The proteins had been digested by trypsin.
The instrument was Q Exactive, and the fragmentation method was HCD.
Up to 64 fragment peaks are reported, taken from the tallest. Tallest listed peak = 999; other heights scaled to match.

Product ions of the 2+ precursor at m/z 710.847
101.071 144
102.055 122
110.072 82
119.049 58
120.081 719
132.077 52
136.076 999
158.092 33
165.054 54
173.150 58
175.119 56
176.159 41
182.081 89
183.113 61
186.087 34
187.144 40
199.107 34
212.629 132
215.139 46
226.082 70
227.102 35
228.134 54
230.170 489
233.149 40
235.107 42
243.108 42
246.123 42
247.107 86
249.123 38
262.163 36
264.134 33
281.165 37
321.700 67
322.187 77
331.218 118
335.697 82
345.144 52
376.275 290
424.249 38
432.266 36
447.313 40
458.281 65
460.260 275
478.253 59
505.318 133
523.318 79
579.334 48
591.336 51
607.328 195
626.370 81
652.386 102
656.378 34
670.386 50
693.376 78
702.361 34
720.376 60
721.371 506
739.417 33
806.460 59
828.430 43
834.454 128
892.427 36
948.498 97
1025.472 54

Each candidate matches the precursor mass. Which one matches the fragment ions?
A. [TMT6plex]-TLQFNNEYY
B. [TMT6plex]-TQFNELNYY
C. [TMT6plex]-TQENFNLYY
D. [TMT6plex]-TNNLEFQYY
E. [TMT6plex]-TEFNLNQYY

E, sequence [TMT6plex]-TEFNLNQYY.

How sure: high
Fragment assignments: imm(Q) (101.07) | imm(E) (102.06) | imm(F) (120.08) | imm(Y) (136.08) | y1 (182.08) | int. NL (228.13) | cleaved tag (230.17) | int. NQ (243.11) | b1 (331.22) | y2 (345.14) | a2 (432.27) | b2 (460.26) | a3 (579.33) | b3 (607.33) | a4 (693.38) | b4 (721.37) | a5 (806.46) | b5 (834.45) | b6 (948.50)